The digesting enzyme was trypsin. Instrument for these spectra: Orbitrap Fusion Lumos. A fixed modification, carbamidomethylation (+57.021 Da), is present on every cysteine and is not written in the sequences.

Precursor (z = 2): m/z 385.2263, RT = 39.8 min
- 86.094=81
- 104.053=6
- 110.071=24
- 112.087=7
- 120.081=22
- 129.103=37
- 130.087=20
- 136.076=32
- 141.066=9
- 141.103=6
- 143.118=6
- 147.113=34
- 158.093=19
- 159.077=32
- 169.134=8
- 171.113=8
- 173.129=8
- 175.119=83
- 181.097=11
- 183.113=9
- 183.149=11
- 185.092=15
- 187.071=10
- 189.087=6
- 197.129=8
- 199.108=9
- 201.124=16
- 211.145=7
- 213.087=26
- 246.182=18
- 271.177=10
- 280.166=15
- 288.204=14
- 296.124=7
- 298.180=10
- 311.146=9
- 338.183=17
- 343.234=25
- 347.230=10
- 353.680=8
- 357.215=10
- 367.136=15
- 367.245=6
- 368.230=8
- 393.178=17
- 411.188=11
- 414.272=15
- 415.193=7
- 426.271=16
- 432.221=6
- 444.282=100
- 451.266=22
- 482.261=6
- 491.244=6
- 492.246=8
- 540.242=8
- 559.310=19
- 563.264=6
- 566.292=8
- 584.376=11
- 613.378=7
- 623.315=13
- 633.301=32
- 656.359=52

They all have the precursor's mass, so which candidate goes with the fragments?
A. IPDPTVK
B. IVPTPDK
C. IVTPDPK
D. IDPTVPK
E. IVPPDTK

A (IPDPTVK). Matched b and y fragment ions: 7 for A, 2 for B, 2 for C, 4 for D and 2 for E.

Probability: 99%
Marked peaks: {"147.113": "y1+", "246.182": "y2+", "347.230": "y3+", "444.282": "y4+", "559.310": "y5+", "656.359": "y6+", "211.145": "b2+", "129.103": "y1-H2O+", "130.087": "y1-NH3+", "426.271": "y4-H2O+", "183.149": "a2+", "298.180": "a3+", "411.188": "internal PDPT"}